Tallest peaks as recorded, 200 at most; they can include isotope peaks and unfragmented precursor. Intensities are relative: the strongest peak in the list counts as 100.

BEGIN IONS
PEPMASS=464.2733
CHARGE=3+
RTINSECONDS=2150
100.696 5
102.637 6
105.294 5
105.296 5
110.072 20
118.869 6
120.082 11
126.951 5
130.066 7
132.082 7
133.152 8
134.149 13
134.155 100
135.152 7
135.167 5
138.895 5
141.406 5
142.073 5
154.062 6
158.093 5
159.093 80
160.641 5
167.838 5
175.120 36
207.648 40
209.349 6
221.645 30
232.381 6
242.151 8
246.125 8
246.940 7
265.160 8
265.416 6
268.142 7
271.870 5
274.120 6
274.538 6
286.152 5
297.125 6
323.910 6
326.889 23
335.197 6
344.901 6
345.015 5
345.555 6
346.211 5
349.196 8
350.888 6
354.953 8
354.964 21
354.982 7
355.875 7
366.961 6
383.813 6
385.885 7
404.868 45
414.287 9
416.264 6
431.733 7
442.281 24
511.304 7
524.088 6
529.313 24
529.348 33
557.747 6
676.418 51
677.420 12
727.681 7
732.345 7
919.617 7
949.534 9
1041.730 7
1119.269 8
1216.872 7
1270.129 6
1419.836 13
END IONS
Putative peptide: (+304.21)-HSWFLLQR (confidence 99%)
Molecular formula: C60[13C]7H100N16[15N]2O14; Intensity explained: 56%; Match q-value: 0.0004
Peak identities:
110.072 immonium H
120.082 immonium F
133.152 reporter
134.149 reporter
134.155 reporter
135.152 reporter
158.093 y1-17
159.093 immonium W
175.120 y1
221.645 b1^2+
242.151 int(LQ)
246.125 int(SW-28)
265.160 b2^2+
274.120 int(SW)
286.152 y2-17
349.196 b3-18^2+
414.287 a1
416.264 y3
431.733 b4^2+
442.281 b1
511.304 b2-18
529.313 b2
529.348 y4
676.418 y5
677.420 y5 isotope
949.534 y7

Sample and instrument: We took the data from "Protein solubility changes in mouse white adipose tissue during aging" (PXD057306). Sample species: Mus musculus. Sample details: run type: fraction series; material: white adipose tissue; fraction: basic pH reverse phase fraction 12. Proteins were digested with trypsin. Mass spectrometer: Q Exactive HF. Fragmentation method: HCD.